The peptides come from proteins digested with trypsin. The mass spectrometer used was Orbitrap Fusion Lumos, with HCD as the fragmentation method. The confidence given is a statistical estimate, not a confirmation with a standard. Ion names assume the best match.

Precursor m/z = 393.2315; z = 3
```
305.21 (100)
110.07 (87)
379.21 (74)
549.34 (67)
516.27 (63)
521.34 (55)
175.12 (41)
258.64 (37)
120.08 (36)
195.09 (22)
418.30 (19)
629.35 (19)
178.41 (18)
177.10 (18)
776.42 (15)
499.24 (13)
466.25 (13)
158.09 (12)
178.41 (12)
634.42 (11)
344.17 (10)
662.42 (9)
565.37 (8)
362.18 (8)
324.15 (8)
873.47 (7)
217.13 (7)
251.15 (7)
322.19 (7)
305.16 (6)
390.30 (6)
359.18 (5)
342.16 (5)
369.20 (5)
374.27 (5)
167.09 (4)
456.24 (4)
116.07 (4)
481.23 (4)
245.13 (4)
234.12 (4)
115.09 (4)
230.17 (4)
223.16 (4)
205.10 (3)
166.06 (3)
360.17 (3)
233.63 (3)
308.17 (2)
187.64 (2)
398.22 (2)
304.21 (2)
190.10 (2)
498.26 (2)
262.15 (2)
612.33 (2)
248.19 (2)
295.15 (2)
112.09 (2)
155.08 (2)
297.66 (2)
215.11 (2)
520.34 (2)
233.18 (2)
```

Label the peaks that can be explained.
  110.07 immonium H
  112.09 immonium R-NH3
  120.08 immonium F
  158.09 y1-NH3
  167.09 internal HG-CO
  175.12 y1
  177.10 internal GF-CO
  195.09 internal HG
  205.10 internal GF
  223.16 internal LH-CO
  251.15 internal LH
  258.64 y4++
  305.16 y2-NH3
  305.21 tag ion
  308.17 internal LHG
  322.19 y2
  342.16 internal HGF
  362.18 y3-NH3
  374.27 a1
  379.21 y3
  398.22 internal FLH
  498.26 y4-H2O
  499.24 y4-NH3
  516.27 y4
  521.34 a2
  549.34 b2
  612.33 y5-NH3
  629.35 y5
  634.42 a3
  662.42 b3
  776.42 y6

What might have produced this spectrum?
(+304.21)-PFLHGFR 0.99

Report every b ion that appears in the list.
b2 and b3.

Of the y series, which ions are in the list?
y1, y2, y3, y4, y5 and y6.

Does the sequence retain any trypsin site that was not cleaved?
None present.